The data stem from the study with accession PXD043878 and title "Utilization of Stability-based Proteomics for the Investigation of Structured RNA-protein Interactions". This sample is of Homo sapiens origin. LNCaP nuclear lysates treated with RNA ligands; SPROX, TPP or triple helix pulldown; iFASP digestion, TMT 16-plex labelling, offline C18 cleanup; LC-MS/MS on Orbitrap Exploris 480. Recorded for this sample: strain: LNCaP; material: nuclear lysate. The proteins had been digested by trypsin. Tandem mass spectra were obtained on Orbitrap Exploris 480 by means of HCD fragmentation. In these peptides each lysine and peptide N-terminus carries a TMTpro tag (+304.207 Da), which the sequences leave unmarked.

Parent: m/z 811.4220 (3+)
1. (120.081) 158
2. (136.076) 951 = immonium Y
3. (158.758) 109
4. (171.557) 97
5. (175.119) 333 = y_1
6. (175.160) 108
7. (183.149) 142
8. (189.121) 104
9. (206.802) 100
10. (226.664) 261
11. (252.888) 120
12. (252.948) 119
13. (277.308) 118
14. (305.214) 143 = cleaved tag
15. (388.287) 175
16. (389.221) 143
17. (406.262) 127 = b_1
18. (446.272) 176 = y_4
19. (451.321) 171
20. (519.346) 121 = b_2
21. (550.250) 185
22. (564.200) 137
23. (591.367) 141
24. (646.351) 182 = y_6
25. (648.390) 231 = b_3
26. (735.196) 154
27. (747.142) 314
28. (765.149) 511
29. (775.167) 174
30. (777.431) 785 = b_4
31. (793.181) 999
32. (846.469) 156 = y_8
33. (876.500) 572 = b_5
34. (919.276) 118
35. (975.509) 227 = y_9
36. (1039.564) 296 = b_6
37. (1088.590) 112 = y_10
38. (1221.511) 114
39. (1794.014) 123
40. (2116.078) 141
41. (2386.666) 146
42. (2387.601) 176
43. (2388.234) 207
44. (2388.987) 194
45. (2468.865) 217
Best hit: TIEEVYMSSIESLAEVTAR
Confidence in the match: confident, 99%
Alternative assignments: none
Modified residues: only the fixed ones | Share of listed intensity explained: 42% | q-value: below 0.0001 | Protein's organism: Homo sapiens | Observed mass: 2431.244 Da | Residues the ladder does not order: M7-S9, S12-L13, A14-E15, V16-A18